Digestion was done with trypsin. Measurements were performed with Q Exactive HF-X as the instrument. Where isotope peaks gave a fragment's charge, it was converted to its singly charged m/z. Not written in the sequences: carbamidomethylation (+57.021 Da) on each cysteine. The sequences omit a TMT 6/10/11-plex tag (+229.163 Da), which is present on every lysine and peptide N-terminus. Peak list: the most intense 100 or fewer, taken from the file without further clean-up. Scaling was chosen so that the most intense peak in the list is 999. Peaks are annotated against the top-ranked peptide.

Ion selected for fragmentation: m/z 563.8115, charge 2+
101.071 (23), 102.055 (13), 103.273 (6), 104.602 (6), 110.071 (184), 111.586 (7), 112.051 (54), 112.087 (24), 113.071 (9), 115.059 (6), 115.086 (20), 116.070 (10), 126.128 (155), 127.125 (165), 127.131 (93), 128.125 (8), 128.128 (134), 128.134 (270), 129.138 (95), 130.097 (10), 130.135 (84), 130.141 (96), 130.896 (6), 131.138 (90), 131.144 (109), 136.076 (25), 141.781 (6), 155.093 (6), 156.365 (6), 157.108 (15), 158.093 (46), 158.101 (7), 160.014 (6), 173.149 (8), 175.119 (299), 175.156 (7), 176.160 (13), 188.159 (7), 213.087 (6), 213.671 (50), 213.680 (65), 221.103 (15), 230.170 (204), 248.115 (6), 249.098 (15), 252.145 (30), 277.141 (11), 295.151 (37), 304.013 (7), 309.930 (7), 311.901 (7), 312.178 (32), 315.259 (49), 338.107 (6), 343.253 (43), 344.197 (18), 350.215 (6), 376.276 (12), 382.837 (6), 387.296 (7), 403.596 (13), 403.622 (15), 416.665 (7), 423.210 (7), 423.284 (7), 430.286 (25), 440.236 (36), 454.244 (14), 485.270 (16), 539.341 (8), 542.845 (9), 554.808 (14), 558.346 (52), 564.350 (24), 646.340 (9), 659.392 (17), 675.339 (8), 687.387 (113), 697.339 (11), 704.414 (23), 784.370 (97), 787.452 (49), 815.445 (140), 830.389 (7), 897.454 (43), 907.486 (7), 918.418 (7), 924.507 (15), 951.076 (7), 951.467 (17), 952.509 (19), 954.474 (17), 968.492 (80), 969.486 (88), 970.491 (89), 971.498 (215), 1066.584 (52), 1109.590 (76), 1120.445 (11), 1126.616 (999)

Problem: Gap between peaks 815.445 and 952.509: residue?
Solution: The residue mass of histidine (H) is 137.059, which matches the gap of 137.064.

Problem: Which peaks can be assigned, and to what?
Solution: y1 +R (175.119) | y2 +H (312.178) | y3 +Q (440.236) | y5 +QE (697.339) | y6 +S (784.370) | b1 +L (343.253) | b2 +S (430.286) | b3 +Q (558.346) | b4 +E (687.387) | b5 +Q (815.445) | b6 +H (952.509) | y1-18 (157.108) | y1-17 (158.093) | y2-17 (295.151) | y3-17 (423.210) | a1 (315.259) | a4 (659.392) | a5 (787.452) | a6 (924.507) | precursor-18^2 (554.808) | precursor (1126.616) | immonium Q (101.071) | immonium E (102.055) | immonium H (110.071) | immonium R-17 (112.087) | tag ion (230.170) | reporter ion (126.128) | reporter ion (127.125) | reporter ion (127.131) | reporter ion (128.125) | reporter ion (128.128) | reporter ion (128.134) | reporter ion (129.138) | reporter ion (130.135) | reporter ion (130.141) | reporter ion (131.138) | reporter ion (131.144)

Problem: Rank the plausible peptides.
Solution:
  LSQEQHR, 98%

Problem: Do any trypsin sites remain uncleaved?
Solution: Zero missed sites.

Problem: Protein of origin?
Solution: Trafficking protein particle complex subunit 8 (TRAPPC8, Q9Y2L5), residues 166 to 172.

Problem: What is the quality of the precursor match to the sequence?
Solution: The calculated m/z is 563.8120, so the error is -0.8 ppm.